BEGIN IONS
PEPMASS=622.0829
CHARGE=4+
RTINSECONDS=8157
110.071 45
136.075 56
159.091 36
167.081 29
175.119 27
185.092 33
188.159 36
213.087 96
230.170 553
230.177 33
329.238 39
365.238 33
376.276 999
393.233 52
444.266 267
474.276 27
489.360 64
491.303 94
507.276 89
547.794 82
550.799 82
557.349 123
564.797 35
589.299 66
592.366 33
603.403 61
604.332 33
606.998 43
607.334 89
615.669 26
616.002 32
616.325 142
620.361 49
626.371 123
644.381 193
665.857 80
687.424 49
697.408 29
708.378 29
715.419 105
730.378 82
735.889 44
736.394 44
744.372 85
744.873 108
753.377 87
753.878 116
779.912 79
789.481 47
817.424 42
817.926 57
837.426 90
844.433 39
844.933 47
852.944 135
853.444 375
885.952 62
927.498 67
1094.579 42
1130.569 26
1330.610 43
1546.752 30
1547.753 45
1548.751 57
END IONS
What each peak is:
- y1 +K(+229.16), 376.276
- y2 +L, 489.360
- y3 +N, 603.403
- y4 +W, 789.481
- y7 +GPE(+21.98), 1094.579
- y7 2+, 547.794
- y8 2+ +H, 616.325
- y9 2+ +V, 665.857
- y10 2+ +E, 730.378
- y11 2+ +V, 779.912
- y12 2+ +D, 837.426
- y13 2+ +P, 885.952
- b1 +(+229.16)-V, 329.238
- b2 +D, 444.266
- b3 +I, 557.349
- b4 +S, 644.381
- b5 +A, 715.419
- b7 +PD, 927.498
- b4-H2O, 626.371
- b5-H2O, 697.408
- a5, 687.424
- internal PD-CO, 185.092
- internal PD, 213.087
- immonium H, 110.071
- immonium W, 159.091
- intact tag, 230.170
First choice: (+229.16)-VDISAPDVEVHGPEWNLK(+229.16), carrying a sodium ion in place of a proton (+21.982 Da) at an undetermined site
Conf.: 0.90

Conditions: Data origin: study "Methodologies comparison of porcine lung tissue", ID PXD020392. Material from Sus scrofa domesticus was analysed. Recorded for this sample: material: lung tissue; tmt mix: control and hydrogen sulfide inhalation lung samples; fraction: fraction 4. Digestion was done with trypsin. Instrument: Orbitrap Fusion Lumos, HCD.